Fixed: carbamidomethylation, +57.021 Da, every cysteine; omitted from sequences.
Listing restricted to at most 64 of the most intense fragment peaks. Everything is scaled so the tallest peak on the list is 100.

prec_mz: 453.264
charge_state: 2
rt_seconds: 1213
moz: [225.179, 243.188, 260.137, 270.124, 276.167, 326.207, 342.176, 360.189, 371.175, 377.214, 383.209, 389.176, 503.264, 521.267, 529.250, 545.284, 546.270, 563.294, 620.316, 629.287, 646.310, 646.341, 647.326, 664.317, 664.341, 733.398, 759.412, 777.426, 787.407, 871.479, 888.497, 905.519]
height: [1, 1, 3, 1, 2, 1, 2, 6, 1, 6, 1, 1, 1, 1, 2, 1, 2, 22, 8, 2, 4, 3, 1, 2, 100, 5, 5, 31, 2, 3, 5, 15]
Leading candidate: KITWTTR
ID confidence: 0.99
Mods: none | Theoretical neutral mass: 904.5131 Da | Explained intensity: 79% | Backbone bonds with an ion: 5 of 6
Annotated peaks: 276.167 = y2 | 326.207 = b3-17 | 360.189 = y3-17 | 377.214 = y3 | 545.284 = y4-18 | 546.270 = y4-17 | 563.294 = y4 | 664.341 = y5 | 759.412 = y6-18 | 777.426 = y6 | 905.519 = precursor

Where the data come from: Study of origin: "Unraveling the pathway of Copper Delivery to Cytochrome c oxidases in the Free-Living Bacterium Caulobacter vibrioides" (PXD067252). This sample is of Caulobacter vibrioides NA1000 origin. Experimental condition: strain: NA1000; material: whole cells. The proteins were cleaved with trypsin. MS/MS acquired on timsTOF Pro.